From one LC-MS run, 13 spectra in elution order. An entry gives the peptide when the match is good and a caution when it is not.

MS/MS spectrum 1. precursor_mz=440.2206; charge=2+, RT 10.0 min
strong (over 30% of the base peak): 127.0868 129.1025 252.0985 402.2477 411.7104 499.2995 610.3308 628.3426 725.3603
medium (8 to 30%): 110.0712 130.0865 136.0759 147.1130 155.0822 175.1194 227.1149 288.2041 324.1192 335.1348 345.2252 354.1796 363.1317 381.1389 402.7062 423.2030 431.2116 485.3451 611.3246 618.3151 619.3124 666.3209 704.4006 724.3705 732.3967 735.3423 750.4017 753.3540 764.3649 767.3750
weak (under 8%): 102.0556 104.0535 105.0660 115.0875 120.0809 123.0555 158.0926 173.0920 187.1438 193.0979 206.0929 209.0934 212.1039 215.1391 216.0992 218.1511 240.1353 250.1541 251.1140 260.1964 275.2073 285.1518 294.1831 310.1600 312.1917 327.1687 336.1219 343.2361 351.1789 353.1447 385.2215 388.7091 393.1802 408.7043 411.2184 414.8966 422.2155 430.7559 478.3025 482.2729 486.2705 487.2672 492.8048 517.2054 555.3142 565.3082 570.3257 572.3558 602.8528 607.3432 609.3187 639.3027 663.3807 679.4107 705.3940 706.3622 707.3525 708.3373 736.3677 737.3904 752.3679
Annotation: 175.1194 -> y1+, 288.2041 -> y2+, 345.2252 -> y3+, 402.2477 -> y4+, 499.2995 -> y5+, 250.1541 -> y5++, 628.3426 -> y6+, 725.3603 -> y7+, 411.7104 -> y8++, 155.0822 -> b2+, 252.0985 -> b3+, 381.1389 -> b4+, 158.0926 -> y1-NH3+, 385.2215 -> y4-NH3+, 482.2729 -> y5-NH3+, 610.3308 -> y6-H2O+, 707.3525 -> y7-H2O+, 708.3373 -> y7-NH3+, 354.1796 -> y7-H2O++, 402.7062 -> y8-H2O++, 363.1317 -> b4-H2O+, 517.2054 -> b6-H2O+, 127.0868 -> a2+, 353.1447 -> a4+, 431.2116 -> precursor-H2O++, 212.1039 -> int(PGG), 324.1192 -> int(PN[Ammonia-loss]E), 102.0556 -> imm. E
Call: GPN[Ammonia-loss]EPGGIR - moderate

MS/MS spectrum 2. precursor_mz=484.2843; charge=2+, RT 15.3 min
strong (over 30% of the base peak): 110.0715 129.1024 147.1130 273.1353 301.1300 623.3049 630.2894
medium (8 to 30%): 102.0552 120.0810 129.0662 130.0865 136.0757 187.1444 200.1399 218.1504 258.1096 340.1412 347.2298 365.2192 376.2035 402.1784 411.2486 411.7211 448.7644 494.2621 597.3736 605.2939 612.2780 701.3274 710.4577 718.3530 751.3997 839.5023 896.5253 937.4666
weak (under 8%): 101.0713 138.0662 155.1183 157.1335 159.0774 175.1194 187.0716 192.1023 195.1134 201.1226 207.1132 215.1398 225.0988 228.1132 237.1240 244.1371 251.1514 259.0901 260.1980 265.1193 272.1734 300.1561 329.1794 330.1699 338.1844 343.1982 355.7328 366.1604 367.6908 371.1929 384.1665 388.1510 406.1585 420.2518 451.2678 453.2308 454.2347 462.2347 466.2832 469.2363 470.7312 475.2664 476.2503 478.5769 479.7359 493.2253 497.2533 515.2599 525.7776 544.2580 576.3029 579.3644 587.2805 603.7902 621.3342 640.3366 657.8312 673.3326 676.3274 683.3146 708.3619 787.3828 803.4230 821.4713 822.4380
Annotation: 147.1130 -> y1+, 260.1980 -> y2+, 347.2298 -> y3+, 597.3736 -> y5+, 710.4577 -> y6+, 355.7328 -> y6++, 839.5023 -> y7+, 420.2518 -> y7++, 896.5253 -> y8+, 448.7644 -> y8++, 129.0662 -> b2+, 258.1096 -> b3+, 371.1929 -> b4+, 621.3342 -> b6+, 708.3619 -> b7+, 129.1024 -> y1-H2O+, 130.0865 -> y1-NH3+, 466.2832 -> y4-H2O+, 579.3644 -> y5-H2O+, 411.2486 -> y7-H2O++, 101.0713 -> a2+, 343.1982 -> a4+, 300.1561 -> int(GEI), 338.1844 -> int(LHS), 451.2678 -> int(ILHS), 102.0552 -> imm. E, 110.0715 -> imm. H
Call: AGEILHSLK - very high
Matched intensity: 42% | Protein: acetate--CoA ligase (ADP-forming) (acd, Q6M0L7) | Protein positions: 631-639 | Protein's organism: Methanococcus maripaludis | Termini: one end was not made by the enzyme

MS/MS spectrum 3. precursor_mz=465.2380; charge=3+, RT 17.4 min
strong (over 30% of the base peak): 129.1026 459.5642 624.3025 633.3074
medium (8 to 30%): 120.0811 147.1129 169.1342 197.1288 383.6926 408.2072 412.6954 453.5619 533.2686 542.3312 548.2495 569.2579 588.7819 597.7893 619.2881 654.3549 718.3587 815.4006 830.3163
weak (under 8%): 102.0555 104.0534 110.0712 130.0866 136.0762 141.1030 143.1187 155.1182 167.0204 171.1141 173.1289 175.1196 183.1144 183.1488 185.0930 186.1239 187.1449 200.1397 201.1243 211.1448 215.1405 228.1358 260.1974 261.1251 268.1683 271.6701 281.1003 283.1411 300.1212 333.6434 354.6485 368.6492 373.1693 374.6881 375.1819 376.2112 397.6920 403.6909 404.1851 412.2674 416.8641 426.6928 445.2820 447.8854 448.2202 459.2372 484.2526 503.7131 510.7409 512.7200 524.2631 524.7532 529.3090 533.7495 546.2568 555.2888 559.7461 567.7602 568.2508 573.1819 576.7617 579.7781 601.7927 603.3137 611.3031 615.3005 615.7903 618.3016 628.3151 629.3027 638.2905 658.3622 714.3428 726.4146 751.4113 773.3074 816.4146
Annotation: 147.1129 -> y1+, 260.1974 -> y2+, 445.2820 -> y4+, 542.3312 -> y5+, 271.6701 -> y5++, 533.2686 -> y10++, 597.7893 -> y11++, 633.3074 -> y12++, 200.1397 -> b2+, 333.6434 -> b6++, 426.6928 -> b8++, 510.7409 -> b10++, 567.7602 -> b11++, 624.3025 -> b12++, 129.1026 -> y1-H2O+, 130.0866 -> y1-NH3+, 524.2631 -> y10-H2O++, 524.7532 -> y10-NH3++, 588.7819 -> y11-H2O++, 183.1144 -> b2-NH3+, 185.0930 -> b4-NH3++, 368.6492 -> b7-NH3++, 615.3005 -> b12-H2O++, 615.7903 -> b12-NH3++, 459.2372 -> precursor-H2O+++, 459.5642 -> precursor-NH3+++, 143.1187 -> int(GI-CO), 169.1342 -> int(VP-CO), 171.1141 -> int(GI), 197.1288 -> int(VP), 228.1358 -> int(NL), 268.1683 -> int(VPA), 283.1411 -> int(PAN), 102.0555 -> imm. E
Call: KAEGIESVPANLK plus a calcium ion in place of two protons (+37.947 Da), site not determined - high
Protein: Glutamine synthetase (glnA, O59648) | Protein positions: 384-396 | Protein's organism: Methanococcus maripaludis

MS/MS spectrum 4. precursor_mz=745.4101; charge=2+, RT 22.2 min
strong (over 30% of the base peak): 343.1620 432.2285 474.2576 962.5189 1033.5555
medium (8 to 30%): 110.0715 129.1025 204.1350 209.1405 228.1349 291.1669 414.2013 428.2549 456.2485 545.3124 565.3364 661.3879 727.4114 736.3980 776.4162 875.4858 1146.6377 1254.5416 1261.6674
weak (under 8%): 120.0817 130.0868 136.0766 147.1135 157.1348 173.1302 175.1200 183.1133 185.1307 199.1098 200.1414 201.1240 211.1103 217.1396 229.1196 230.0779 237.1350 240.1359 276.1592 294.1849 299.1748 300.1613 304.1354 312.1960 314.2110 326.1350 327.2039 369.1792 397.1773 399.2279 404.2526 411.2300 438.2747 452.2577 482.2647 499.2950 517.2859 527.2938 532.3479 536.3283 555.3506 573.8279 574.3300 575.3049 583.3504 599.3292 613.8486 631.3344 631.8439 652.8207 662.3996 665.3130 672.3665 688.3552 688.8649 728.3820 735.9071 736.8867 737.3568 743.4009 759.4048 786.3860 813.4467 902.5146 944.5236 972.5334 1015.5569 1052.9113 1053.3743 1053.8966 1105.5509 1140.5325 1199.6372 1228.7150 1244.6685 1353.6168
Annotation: 147.1135 -> y1+, 204.1350 -> y2+, 291.1669 -> y3+, 404.2526 -> y4+, 532.3479 -> y5+, 661.3879 -> y6+, 776.4162 -> y7+, 875.4858 -> y8+, 962.5189 -> y9+, 1033.5555 -> y10+, 517.2859 -> y10++, 1146.6377 -> y11+, 573.8279 -> y11++, 1261.6674 -> y12+, 631.3344 -> y12++, 688.3552 -> y13++, 228.1349 -> b2+, 343.1620 -> b3+, 456.2485 -> b4+, 129.1025 -> y1-H2O+, 130.0868 -> y1-NH3+, 1015.5569 -> y10-H2O+, 211.1103 -> b2-NH3+, 326.1350 -> b3-NH3+, 200.1414 -> a2+, 428.2549 -> a4+, 157.1348 -> int(LA-CO), 173.1302 -> int(IS-CO), 183.1133 -> int(IS-H2O), 185.1307 -> int(LA), 201.1240 -> int(IS), 229.1196 -> int(DL), 230.0779 -> int(ND), 414.2013 -> int(NDLA), 574.3300 -> y11++ iso1
Call: LNDLASVDEKISGK selected as M+1 - high
Matched intensity: 49% | Protein: Conserved hypothetical archaeal protein (MMP0629, Q6LZJ8) | Protein positions: 104-117 | Protein's organism: Methanococcus maripaludis

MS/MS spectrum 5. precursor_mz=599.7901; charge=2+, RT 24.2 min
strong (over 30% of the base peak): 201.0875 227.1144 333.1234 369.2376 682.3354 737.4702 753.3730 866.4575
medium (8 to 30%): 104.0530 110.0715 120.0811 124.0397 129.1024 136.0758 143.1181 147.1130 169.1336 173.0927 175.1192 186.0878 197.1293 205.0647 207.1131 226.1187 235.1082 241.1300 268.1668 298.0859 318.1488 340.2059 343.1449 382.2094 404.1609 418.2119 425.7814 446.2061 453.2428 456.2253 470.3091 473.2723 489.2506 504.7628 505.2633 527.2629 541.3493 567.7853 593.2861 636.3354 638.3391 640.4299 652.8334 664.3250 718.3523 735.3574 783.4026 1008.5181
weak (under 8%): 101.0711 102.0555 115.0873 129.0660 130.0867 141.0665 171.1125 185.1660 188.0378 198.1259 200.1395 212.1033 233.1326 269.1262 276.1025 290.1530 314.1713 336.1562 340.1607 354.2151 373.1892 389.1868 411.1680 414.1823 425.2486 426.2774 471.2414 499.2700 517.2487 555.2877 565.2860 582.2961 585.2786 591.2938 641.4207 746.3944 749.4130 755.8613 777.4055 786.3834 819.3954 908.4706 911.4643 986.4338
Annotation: 227.1144 -> y2+, 471.2414 -> y4+, 585.2786 -> y5+, 682.3354 -> y6+, 753.3730 -> y7+, 866.4575 -> y8+, 129.0660 -> b2+, 186.0878 -> b3+, 333.1234 -> b4+, 446.2061 -> b5+, 517.2487 -> b6+, 269.1262 -> b4-CH4SO+, 382.2094 -> b5-CH4SO+, 908.4706 -> b10-CH4SO+, 101.0711 -> a2+, 418.2119 -> a5+, 489.2506 -> a6+, 276.1025 -> int(AGM[Oxidation]), 318.1488 -> int(GM[Oxidation]I), 343.1449 -> int(PNM), 389.1868 -> int(AGM[Oxidation]I), 414.1823 -> int(APNM), 456.2253 -> int(PNML), 593.2861 -> int(PNMLH), 104.0530 -> imm. M, 110.0715 -> imm. H
Call: GAGM[Oxidation]IAPNMLHA - very high
Matched intensity: 36% | Protein: Glutamate N-acetyltransferase (argJ, P62065) | Protein positions: 177-188 | Protein's organism: Methanococcus maripaludis | Termini: one end was not made by the enzyme

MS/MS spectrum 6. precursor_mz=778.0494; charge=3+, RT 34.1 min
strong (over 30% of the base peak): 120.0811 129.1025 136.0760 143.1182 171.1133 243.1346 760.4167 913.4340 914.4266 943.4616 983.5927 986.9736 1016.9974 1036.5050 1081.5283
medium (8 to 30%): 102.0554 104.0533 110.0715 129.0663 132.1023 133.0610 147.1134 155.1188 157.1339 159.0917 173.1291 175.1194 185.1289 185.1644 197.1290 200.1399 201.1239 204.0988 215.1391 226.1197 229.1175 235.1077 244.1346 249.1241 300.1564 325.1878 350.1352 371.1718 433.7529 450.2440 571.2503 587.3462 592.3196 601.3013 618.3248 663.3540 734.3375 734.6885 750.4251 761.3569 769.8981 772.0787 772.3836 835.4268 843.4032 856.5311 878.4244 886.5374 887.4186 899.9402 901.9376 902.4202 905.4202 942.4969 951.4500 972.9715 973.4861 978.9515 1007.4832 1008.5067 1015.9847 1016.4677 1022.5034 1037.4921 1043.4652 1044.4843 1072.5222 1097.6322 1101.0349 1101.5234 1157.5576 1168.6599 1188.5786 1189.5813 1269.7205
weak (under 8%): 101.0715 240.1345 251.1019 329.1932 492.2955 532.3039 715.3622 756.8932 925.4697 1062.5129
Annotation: 132.1023 -> y1+, 914.4266 -> y9+, 1043.4652 -> y10+, 835.4268 -> y16++, 899.9402 -> y17++, 943.4616 -> y18++, 1016.9974 -> y19++, 1081.5283 -> y20++, 171.1133 -> b2+, 300.1564 -> b3+, 913.4340 -> b18++, 986.9736 -> b19++, 1036.5050 -> b20++, 1101.0349 -> b21++, 243.1346 -> y2-H2O+, 1072.5222 -> y20-H2O++, 902.4202 -> b9-NH3+, 143.1182 -> a2+, 772.3836 -> precursor-NH3+++, 102.0554 -> imm. E, 120.0811 -> imm. F
Call: AVEFSEGAKEKIEAAGGEFVEL + a sodium ion in place of a proton (+21.982 Da) (site open) - high
Protein: Large ribosomal subunit protein uL15 (rpl15, Q6LXD1) | Protein positions: 122-143 | Protein's organism: Methanococcus maripaludis

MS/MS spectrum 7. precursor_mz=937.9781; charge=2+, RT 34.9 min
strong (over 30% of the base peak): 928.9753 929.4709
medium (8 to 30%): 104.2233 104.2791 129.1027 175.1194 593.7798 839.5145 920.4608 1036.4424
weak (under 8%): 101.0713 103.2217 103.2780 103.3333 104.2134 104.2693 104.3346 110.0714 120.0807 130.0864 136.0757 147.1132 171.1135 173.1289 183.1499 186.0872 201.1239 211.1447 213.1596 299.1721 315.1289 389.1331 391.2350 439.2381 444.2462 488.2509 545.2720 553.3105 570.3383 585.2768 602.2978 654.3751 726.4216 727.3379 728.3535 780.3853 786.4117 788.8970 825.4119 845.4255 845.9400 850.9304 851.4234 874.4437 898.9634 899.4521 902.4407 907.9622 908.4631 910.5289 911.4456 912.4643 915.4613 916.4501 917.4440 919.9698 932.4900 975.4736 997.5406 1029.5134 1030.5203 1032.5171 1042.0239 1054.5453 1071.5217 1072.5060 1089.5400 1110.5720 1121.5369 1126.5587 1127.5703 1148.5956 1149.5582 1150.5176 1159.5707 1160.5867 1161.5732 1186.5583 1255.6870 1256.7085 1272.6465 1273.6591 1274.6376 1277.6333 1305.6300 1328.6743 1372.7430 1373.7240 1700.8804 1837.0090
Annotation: 175.1194 -> y1+, 570.3383 -> y5+, 726.4216 -> y7+, 839.5145 -> y8+, 1089.5400 -> y10+, 545.2720 -> y10++, 602.2978 -> y11++, 788.8970 -> y14++, 845.4255 -> y15++, 186.0872 -> b2+, 299.1721 -> b3+, 786.4117 -> b7+, 1036.4424 -> b9+, 1305.6300 -> b12+, 553.3105 -> y5-NH3+, 975.4736 -> y9-NH3+, 1071.5217 -> y10-H2O+, 1072.5060 -> y10-NH3+, 1186.5583 -> y11-NH3+, 593.7798 -> y11-NH3++, 780.3853 -> y14-NH3++, 101.0713 -> a1+, 928.9753 -> precursor-H2O++, 929.4709 -> precursor-NH3++, 171.1135 -> int(GI), 183.1499 -> int(IP-CO), 211.1447 -> int(IP), 488.2509 -> int(PLYN), 136.0757 -> imm. Y
Call: QGIPLYNPDIGVPLGQR with a calcium ion in place of two protons (+37.947 Da); the site is not settled - high
Protein: Methyl-coenzyme M reductase subunit alpha (mcrA, Q6LWZ5) | Protein positions: 55-71 | Protein's organism: Methanococcus maripaludis

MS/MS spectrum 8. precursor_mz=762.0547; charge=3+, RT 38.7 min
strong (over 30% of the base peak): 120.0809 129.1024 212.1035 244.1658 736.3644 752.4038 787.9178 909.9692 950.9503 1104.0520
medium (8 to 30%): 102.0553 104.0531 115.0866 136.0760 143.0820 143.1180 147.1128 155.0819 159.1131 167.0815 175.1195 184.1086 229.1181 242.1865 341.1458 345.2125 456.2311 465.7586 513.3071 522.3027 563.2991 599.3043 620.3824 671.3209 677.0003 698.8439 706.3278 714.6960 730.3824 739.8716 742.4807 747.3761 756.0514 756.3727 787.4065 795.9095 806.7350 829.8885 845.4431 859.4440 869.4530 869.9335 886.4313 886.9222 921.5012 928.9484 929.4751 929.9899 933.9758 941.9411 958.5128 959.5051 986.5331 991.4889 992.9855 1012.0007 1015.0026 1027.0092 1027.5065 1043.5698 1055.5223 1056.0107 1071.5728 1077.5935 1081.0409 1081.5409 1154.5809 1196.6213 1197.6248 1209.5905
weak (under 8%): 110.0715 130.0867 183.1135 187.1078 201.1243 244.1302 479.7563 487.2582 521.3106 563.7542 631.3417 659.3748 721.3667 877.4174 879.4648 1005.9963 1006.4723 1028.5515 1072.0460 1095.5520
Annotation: 147.1128 -> y1+, 244.1658 -> y2+, 345.2125 -> y3+, 698.8439 -> y13++, 829.8885 -> y15++, 886.4313 -> y16++, 950.9503 -> y17++, 1015.0026 -> y18++, 677.0003 -> y18+++, 714.6960 -> y19+++, 143.0820 -> b2+, 513.3071 -> b5+, 959.5051 -> b9+, 563.7542 -> b10++, 706.3278 -> b13++, 129.1024 -> y1-H2O+, 130.0867 -> y1-NH3+, 877.4174 -> y16-H2O++, 941.9411 -> y17-H2O++, 1005.9963 -> y18-H2O++, 1006.4723 -> y18-NH3++, 1012.0007 -> b19-H2O++, 115.0866 -> a2+, 756.0514 -> precursor-H2O+++, 756.3727 -> precursor-NH3+++, 102.0553 -> imm. E, 120.0809 -> imm. F
Call: AAIKELFDAEVADINTSITPK with a calcium ion in place of two protons (+37.947 Da); the site is not settled - high
Protein: Large ribosomal subunit protein uL23 (rpl23, Q6LX09) | Protein positions: 41-61 | Protein's organism: Methanococcus maripaludis

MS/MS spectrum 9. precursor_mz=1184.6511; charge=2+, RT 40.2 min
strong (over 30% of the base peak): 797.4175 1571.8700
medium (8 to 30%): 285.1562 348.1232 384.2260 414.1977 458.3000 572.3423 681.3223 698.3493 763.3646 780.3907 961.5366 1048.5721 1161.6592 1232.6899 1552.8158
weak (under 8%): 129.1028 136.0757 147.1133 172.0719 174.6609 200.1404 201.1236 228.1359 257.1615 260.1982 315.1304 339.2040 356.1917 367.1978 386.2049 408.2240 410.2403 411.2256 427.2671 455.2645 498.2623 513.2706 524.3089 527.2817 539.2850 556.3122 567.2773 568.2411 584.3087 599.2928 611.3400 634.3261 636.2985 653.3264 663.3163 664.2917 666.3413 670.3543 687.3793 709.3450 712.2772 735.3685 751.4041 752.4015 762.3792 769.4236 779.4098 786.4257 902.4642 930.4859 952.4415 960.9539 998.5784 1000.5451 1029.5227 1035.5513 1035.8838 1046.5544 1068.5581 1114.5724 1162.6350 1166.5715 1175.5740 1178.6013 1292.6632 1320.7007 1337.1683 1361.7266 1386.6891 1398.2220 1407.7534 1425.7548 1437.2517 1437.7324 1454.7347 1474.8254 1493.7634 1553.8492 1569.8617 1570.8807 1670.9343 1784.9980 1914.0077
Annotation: 147.1133 -> y1+, 260.1982 -> y2+, 458.3000 -> y4+, 572.3423 -> y5+, 961.5366 -> y8+, 1048.5721 -> y9+, 1161.6592 -> y10+, 1232.6899 -> y11+, 1361.7266 -> y12+, 1474.8254 -> y13+, 1571.8700 -> y14+, 1670.9343 -> y15+, 1784.9980 -> y16+, 1914.0077 -> y17+, 172.0719 -> b2+, 285.1562 -> b3+, 384.2260 -> b4+, 455.2645 -> b5+, 584.3087 -> b6+, 698.3493 -> b7+, 797.4175 -> b8+, 1407.7534 -> b14+, 129.1028 -> y1-H2O+, 1553.8492 -> y14-H2O+, 367.1978 -> b4-NH3+, 567.2773 -> b6-NH3+, 681.3223 -> b7-NH3+, 779.4098 -> b8-H2O+, 780.3907 -> b8-NH3+, 257.1615 -> a3+, 427.2671 -> a5+, 556.3122 -> a6+, 670.3543 -> a7+, 769.4236 -> a8+, 200.1404 -> int(NL-CO), 201.1236 -> int(IS), 228.1359 -> int(NL), 315.1304 -> int(AEN), 411.2256 -> int(PLEA), 414.1977 -> int(VAEN), 524.3089 -> int(PLEAI), 611.3400 -> int(PLEAIS), 136.0757 -> imm. Y
Call: GNLVAENVPLEAISP[Oxidation]LYNPTIK - low

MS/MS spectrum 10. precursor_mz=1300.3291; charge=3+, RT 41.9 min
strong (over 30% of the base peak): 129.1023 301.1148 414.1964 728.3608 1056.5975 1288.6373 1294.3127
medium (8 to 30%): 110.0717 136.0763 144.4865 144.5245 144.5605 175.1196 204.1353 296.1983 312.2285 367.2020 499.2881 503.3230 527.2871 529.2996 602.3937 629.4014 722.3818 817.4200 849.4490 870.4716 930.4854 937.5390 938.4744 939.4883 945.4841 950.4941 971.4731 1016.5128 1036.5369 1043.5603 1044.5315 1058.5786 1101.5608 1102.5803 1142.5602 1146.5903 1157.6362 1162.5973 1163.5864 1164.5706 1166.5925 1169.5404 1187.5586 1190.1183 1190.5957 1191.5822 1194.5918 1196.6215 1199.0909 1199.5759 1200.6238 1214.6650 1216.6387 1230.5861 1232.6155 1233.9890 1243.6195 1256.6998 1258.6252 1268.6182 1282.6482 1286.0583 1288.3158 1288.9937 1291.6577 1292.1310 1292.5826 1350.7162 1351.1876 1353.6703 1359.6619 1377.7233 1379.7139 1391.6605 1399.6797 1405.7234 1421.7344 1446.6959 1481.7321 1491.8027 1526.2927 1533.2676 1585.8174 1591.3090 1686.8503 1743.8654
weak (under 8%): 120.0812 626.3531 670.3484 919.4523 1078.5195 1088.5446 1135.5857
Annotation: 204.1353 -> y2+, 367.2020 -> y3+, 728.3608 -> y6+, 1101.5608 -> y9+, 1353.6703 -> y11+, 301.1148 -> b3+, 414.1964 -> b4+, 527.2871 -> b5+, 626.3531 -> b6+, 1199.5759 -> b11+, 1585.8174 -> b27++, 129.1023 -> y1-H2O+, 1405.7234 -> y23-H2O++, 499.2881 -> a5+, 1294.3127 -> precursor-NH3+++, 110.0717 -> imm. H, 136.0763 -> imm. Y
Call: NGELIVDESLEKLYIDDDLEKIHDYPIPTYYGK selected as M+1 - high
Matched intensity: 27% | Protein: Anhydromevalonate phosphate decarboxylase (MMP1288, Q6LXR1) | Protein positions: 79-111 | Protein's organism: Methanococcus maripaludis

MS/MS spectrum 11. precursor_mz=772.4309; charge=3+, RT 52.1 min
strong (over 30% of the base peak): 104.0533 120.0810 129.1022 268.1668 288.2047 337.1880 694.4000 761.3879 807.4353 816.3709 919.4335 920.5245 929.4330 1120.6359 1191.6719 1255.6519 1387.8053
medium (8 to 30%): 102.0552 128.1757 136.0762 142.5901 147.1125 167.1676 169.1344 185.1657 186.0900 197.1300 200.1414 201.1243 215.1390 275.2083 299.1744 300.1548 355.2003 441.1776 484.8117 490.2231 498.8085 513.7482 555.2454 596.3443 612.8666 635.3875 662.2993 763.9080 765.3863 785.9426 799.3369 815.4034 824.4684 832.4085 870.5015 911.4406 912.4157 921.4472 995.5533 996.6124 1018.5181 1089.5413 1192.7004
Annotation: 147.1125 -> y1+, 662.2993 -> y6+, 832.4085 -> y8+, 919.4335 -> y9+, 1018.5181 -> y10+, 1089.5413 -> y11+, 200.1414 -> b2+, 996.6124 -> b9+, 498.8085 -> b9++, 612.8666 -> b11++, 129.1022 -> y1-H2O+, 763.9080 -> y15-NH3++, 102.0552 -> imm. E
Call: AKEKLAEIIVEAVSAVVDDEGK selected as M+2 - high
Matched intensity: 19%

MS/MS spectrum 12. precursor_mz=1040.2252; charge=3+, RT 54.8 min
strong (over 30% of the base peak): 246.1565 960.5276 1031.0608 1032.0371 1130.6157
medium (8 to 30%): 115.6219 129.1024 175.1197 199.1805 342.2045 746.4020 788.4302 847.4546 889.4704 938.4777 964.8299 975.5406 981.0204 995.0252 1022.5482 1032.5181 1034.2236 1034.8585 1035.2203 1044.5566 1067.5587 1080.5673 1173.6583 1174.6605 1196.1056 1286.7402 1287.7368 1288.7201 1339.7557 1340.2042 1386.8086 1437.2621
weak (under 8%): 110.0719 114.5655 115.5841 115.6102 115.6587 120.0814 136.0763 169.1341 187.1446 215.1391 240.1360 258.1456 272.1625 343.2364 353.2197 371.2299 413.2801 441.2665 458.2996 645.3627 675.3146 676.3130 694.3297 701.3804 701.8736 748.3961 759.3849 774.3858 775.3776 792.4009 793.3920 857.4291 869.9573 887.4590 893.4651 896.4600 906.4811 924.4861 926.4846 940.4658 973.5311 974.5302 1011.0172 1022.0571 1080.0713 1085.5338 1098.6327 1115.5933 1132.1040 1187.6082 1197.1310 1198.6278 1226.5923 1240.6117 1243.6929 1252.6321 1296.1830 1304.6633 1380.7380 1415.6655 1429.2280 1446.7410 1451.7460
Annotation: 175.1197 -> y1+, 246.1565 -> y2+, 701.3804 -> y7+, 788.4302 -> y8+, 889.4704 -> y9+, 960.5276 -> y10+, 1130.6157 -> y12+, 1243.6929 -> y13+, 1380.7380 -> y14+, 759.3849 -> y15++, 1011.0172 -> y19++, 1067.5587 -> y20++, 1196.1056 -> y22++, 1296.1830 -> y24++, 926.4846 -> y26+++, 1446.7410 -> y27++, 964.8299 -> y27+++, 342.2045 -> b3+, 441.2665 -> b4+, 1098.6327 -> b10+, 869.9573 -> b15++, 938.4777 -> b16++, 995.0252 -> b17++, 1044.5566 -> b18++, 1080.0713 -> b19++, 1115.5933 -> b20++, 1437.2621 -> b27++, 1187.6082 -> y22-NH3++, 199.1805 -> a2+, 413.2801 -> a4+, 1034.2236 -> precursor-H2O+++, 240.1360 -> int(SGL-H2O), 258.1456 -> int(SGL), 353.2197 -> int(IEK-H2O), 371.2299 -> int(IEK), 110.0719 -> imm. H, 120.0814 -> imm. F, 1080.5673 -> b19++ iso1
Call: LIDVSSIEKIFQIDDHIVAATSGLVADAR with a sodium ion in place of a proton (+21.982 Da); the site is not settled - high
Protein: Proteasome subunit alpha (psmA, Q6M0L9) | Protein positions: 60-88 | Protein's organism: Methanococcus maripaludis

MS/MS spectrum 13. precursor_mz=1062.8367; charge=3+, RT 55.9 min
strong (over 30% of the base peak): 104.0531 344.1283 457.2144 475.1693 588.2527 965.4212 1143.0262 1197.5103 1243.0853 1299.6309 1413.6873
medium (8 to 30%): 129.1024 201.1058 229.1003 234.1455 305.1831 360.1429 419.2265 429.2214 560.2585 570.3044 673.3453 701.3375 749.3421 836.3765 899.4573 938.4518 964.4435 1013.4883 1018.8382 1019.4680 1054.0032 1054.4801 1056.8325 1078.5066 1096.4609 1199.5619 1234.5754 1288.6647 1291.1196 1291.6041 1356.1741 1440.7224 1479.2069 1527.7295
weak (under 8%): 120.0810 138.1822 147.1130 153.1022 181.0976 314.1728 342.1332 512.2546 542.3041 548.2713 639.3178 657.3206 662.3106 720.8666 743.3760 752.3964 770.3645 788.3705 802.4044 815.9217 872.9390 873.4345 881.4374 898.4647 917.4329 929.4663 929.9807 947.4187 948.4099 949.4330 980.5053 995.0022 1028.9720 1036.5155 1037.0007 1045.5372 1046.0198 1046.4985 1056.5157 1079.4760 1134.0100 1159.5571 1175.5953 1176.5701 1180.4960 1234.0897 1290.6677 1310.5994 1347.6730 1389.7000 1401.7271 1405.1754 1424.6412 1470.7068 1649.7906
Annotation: 147.1130 -> y1+, 234.1455 -> y2+, 305.1831 -> y3+, 419.2265 -> y4+, 548.2713 -> y5+, 662.3106 -> y6+, 749.3421 -> y7+, 836.3765 -> y8+, 965.4212 -> y9+, 1096.4609 -> y10+, 1197.5103 -> y11+, 1310.5994 -> y12+, 1424.6412 -> y13+, 964.4435 -> y17++, 1028.9720 -> y18++, 1078.5066 -> y19++, 1143.0262 -> y20++, 1199.5619 -> y21++, 1243.0853 -> y22++, 1299.6309 -> y23++, 1356.1741 -> y24++, 1413.6873 -> y25++, 1479.2069 -> y26++, 1527.7295 -> y27++, 229.1003 -> b2+, 360.1429 -> b3+, 475.1693 -> b4+, 588.2527 -> b5+, 701.3375 -> b6+, 788.3705 -> b7+, 743.3760 -> b13++, 881.4374 -> b15++, 938.4518 -> b16++, 995.0022 -> b17++, 1045.5372 -> b18++, 129.1024 -> y1-H2O+, 947.4187 -> y9-H2O+, 1180.4960 -> y11-NH3+, 1134.0100 -> y20-H2O++, 1234.0897 -> y22-H2O++, 1234.5754 -> y22-NH3++, 1291.1196 -> y23-NH3++, 1347.6730 -> y24-NH3++, 1405.1754 -> y25-NH3++, 1470.7068 -> y26-NH3++, 342.1332 -> b3-H2O+, 770.3645 -> b7-H2O+, 1036.5155 -> b18-H2O++, 1037.0007 -> b18-NH3++, 201.1058 -> a2+, 560.2585 -> a5+, 673.3453 -> a6+, 1056.5157 -> precursor-H2O+++, 1056.8325 -> precursor-NH3+++, 344.1283 -> int(PMD), 457.2144 -> int(PMDI), 104.0531 -> imm. M, 120.0810 -> imm. F
Call: MPMDIISLEVERAFENITMESSNENASK selected as M+1 - very high
Matched intensity: 80% | Protein: Glutamate N-acetyltransferase (argJ, P62065) | Protein positions: 119-146 | Protein's organism: Methanococcus maripaludis

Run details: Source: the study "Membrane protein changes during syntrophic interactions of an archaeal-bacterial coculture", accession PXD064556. Species listed for the study: Nitratidesulfovibrio vulgaris str. Hildenborough and Methanococcus maripaludis S2. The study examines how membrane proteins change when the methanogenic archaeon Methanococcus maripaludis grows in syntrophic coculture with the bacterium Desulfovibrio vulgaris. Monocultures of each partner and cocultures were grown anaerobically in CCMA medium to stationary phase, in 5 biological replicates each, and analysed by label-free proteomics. Sample details: treatment: monoculture; material: whole cells; medium: CCMA medium, anaerobic, 37 °C; time: stationary phase. Digestion of the proteins employed trypsin. Instrument and fragmentation method: Orbitrap Exploris 480, HCD.